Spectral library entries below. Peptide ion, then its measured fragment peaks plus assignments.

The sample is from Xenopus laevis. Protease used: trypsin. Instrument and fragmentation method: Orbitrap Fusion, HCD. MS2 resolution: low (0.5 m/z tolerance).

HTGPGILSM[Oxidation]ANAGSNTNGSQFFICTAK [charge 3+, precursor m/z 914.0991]
(129.07 0.62)[y(1)-H2O] (136.09 0.32) (147.04 0.43)[y(1)] (175.12 0.29) (216.03 0.54) (219.19 0.36)
(233.09 0.38) (239.08 0.45)[b(2)] (276.09 0.29) (319.10 0.36)[y(3)] (373.26 0.30)[b(8)-H2O^2+] (381.54 0.26)
(393.16 0.32)[b(4)] (421.12 0.27) (422.16 1.00)[y(4)] (423.33 0.29)[y(4) isotope] (446.98 0.44) (535.27 0.73)[y(5)]
(536.31 0.42) (545.13 0.44) (563.21 0.69)[b(6)] (574.91 0.44) (584.27 0.46) (673.04 0.31)
(676.26 0.98)[b(7)] (677.32 0.38)[b(7) isotope] (682.38 0.54)[y(6)] (683.36 0.32)[y(6) isotope] (691.29 0.34) (704.27 0.33)
(745.41 0.38) (764.47 0.33) (778.49 0.35) (784.19 0.34) (798.42 0.39) (809.25 0.55)
(829.49 0.72)[y(7)] (830.50 0.39)[y(7) isotope] (850.37 0.57) (881.65 0.40) (893.93 0.45) (910.57 0.58)[b(9)]
(922.46 0.42) (957.28 0.44)[y(8)] (1013.47 0.29) (1036.48 0.37) (1039.78 0.37) (1044.63 0.72)[y(9)]
(1085.75 0.27) (1095.56 0.57)[b(11)] (1101.49 0.75)[y(10)] (1102.49 0.58)[y(10) isotope] (1103.58 0.46) (1123.17 0.42)
(1166.53 0.41)[b(12)] (1167.51 0.62) (1215.47 0.86)[y(11)] (1216.46 0.59)[y(11) isotope] (1217.54 0.38) (1279.34 0.35)
(1311.55 0.28) (1316.59 0.45)[y(12)] (1317.64 0.33)[y(12) isotope] (1431.67 0.26)
Probability: 99%